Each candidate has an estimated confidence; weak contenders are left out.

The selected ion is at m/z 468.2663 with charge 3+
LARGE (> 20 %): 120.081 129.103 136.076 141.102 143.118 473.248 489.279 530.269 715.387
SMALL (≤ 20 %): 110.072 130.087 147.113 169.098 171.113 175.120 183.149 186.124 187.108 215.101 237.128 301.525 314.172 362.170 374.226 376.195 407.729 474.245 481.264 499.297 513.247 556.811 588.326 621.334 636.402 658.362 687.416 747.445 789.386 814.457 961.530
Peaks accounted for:
m/z 175.120: y1
m/z 376.195: y4
m/z 473.248: y5
m/z 237.128: y5²⁺
m/z 530.269: y6
m/z 715.387: y7
m/z 814.457: y8
m/z 407.729: y8²⁺
m/z 961.530: y9
m/z 481.264: y9²⁺
m/z 513.247: y6-NH3
m/z 314.172: internal-VDV
m/z 362.170: internal-DVF
m/z 120.081: F immonium
Plausible peptides: {"KVDVFVK[+57.0215]GPGSGR": 0.75}
Precursor neutral mass: 1401.777 Da

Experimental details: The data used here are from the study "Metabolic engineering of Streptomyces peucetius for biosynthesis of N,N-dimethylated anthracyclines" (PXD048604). This sample is of Streptomyces peucetius subsp. caesius origin. For digestion, trypsin was used. Note that the data were acquired on Q Exactive HF with HCD fragmentation.